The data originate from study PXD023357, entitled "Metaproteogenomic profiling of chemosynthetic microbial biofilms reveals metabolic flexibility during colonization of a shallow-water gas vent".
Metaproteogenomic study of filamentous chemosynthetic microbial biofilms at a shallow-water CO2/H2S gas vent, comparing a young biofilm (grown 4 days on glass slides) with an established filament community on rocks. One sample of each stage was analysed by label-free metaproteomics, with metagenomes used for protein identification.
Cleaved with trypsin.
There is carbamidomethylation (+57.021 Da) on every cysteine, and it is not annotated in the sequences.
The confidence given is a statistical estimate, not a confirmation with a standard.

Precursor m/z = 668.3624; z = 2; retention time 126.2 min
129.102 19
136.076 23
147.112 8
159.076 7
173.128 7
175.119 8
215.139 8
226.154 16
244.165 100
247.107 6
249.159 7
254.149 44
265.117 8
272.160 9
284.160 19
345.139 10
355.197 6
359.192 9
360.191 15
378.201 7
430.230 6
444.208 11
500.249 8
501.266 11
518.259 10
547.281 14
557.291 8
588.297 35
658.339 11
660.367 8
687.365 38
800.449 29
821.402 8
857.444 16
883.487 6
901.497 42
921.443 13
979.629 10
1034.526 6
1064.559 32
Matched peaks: y1-H2O (129.10) | imm(Y) (136.08) | y1 (147.11) | b2 (159.08) | int(TI) (215.14) | y2-H2O (226.15) | y2 (244.17) | int(YT-H2O) (247.11) | b3-H2O (254.15) | int(YT) (265.12) | b3 (272.16) | int(SAAD) (345.14) | y3 (359.19) | int(TIY-H2O) (360.19) | int(TIY) (378.20) | y4 (430.23) | y5 (501.27) | b5-H2O (518.26) | y6 (588.30) | y7 (687.37) | y8 (800.45) | y9-H2O (883.49) | y9 (901.50) | y10 (1064.56)
Suggested sequence: GTIYTLVSAADPK (firm, 99%)
Precursor error: +1.5 ppm | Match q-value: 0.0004 | Residues the ladder does not order: G1-T2